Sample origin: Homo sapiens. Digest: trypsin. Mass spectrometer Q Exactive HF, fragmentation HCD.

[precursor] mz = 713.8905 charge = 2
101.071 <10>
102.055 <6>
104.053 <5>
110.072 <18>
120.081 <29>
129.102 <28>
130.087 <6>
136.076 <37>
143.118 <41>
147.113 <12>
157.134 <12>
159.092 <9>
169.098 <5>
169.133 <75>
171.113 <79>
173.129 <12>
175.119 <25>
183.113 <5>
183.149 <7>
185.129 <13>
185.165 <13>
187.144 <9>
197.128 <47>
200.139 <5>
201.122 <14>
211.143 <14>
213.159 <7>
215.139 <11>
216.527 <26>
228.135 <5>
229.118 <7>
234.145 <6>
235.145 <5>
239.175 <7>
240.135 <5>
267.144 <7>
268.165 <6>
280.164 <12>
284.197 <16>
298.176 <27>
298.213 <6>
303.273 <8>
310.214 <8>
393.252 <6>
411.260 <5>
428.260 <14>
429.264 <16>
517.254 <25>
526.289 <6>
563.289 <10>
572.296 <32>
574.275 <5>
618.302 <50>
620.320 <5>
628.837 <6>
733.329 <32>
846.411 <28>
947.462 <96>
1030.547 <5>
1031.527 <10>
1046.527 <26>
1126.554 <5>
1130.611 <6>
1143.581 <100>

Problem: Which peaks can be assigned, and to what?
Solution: 175.12 [y1+], 517.25 [y4+], 618.30 [y5+], 733.33 [y6+], 846.41 [y7+], 947.46 [y8+], 1046.53 [y9+], 1143.58 [y10+], 572.30 [y10++], 628.84 [y11++], 171.11 [b2+], 284.20 [b3+], 1126.55 [y10-NH3+], 563.29 [y10-H2O++], 620.32 [y11-NH3++], 143.12 [a2+], 169.13 [PV-CO internal], 173.13 [VT-CO internal], 183.11 [VT-H2O internal], 183.15 [LP-CO internal], 185.17 [VL-CO internal], 187.14 [TL-CO internal], 197.13 [PV internal], 201.12 [VT internal], 211.14 [LP internal], 213.16 [VL internal], 215.14 [TL internal], 229.12 [LD internal], 280.16 [PVT-H2O internal], 298.18 [PVT internal], 310.21 [VLP internal], 411.26 [LPVT internal], 526.29 [PVTLD internal], 104.05 [imm. M]

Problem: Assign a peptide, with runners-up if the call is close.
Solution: AVLPVTLDTPMNR
Confidence: almost certain
Other candidates: none in contention

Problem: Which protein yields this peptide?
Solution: Dihydropteridine reductase (QDPR, P09417), residues 179 to 191.

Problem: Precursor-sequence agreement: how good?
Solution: Calculated m/z: 713.8898; error: +1.0 ppm.

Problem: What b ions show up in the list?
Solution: b2 and b3.

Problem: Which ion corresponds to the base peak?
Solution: At m/z 1143.581 the ion is y10+, which denotes the last 10 residues (PVTLDTPMNR), charge 1+.